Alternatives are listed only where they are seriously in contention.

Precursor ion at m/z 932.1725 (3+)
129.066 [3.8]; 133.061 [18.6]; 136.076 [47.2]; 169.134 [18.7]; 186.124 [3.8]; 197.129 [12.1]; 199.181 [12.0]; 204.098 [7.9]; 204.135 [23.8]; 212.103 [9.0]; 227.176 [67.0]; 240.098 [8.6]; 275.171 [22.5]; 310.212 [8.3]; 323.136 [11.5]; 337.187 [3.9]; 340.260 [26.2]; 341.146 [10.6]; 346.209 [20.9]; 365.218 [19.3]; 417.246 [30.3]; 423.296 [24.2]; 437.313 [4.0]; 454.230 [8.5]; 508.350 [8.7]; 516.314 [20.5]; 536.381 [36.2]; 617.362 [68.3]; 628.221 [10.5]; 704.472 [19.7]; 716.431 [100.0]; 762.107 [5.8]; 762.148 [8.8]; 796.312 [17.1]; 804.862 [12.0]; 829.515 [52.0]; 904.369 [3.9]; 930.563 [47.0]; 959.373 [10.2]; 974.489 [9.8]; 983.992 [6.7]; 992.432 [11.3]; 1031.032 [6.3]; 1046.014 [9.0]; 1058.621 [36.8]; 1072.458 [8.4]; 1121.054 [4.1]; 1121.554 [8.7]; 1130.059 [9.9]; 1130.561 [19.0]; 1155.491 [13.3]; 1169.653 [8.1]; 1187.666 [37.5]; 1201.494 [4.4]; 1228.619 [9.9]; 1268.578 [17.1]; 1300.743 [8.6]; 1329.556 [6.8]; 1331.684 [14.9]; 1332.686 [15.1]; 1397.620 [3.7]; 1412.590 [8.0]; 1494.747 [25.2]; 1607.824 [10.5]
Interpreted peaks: 204.135 is y2 +GK; 275.171 is y3 +A; 346.209 is y4 +A; 417.246 is y5 +A; 516.314 is y6 +V; 617.362 is y7 +T; 716.431 is y8 +V; 829.515 is y9 +L; 930.563 is y10 +T; 1058.621 is y11 +Q; 1187.666 is y12 +E; 1300.743 is y13 +I; 1046.014 is y21²⁺; 1130.059 is y23²⁺ +PA; 227.176 is b2 +IL; 340.260 is b3 +I; 437.313 is b4 +P; 536.381 is b5 +V; 704.472 is b7 +PA; 1331.684 is b14; 1494.747 is b15 +Y; 1607.824 is b16 +I; 186.124 is y2-H2O; 1169.653 is y12-H2O; 1121.054 is y23-H2O²⁺; 1121.554 is y23-NH3²⁺; 1332.686 is y27-NH3²⁺; 199.181 is a2; 129.066 is internal AG; 169.134 is internal PV-CO; 197.129 is internal PV; 310.212 is internal IPV; 337.187 is internal PAPA; 365.218 is internal PVPA; 423.296 is internal LIPV; 136.076 is Y immonium; 1130.561 is y23²⁺ iso1
Suggested sequence: ILIPVPAPAGGDDDYIEQTLVTVAAAGK (confidence 0.99)
Formula: C126H204N30O41; Calculated mass: 2793.4800 Da; Precursor mass error: +5.6 ppm; Bonds covered: 18 of 27; Protein's organism: Homo sapiens; Measured neutral mass: 2793.496 Da

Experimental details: Species of origin: Homo sapiens. Conditions of this sample: strain: U2OS; material: cells; extract: SUMO-modified peptides enriched; method: Q Exactive HF, fractionated; fraction: fraction 5. Peptides were fragmented with HCD.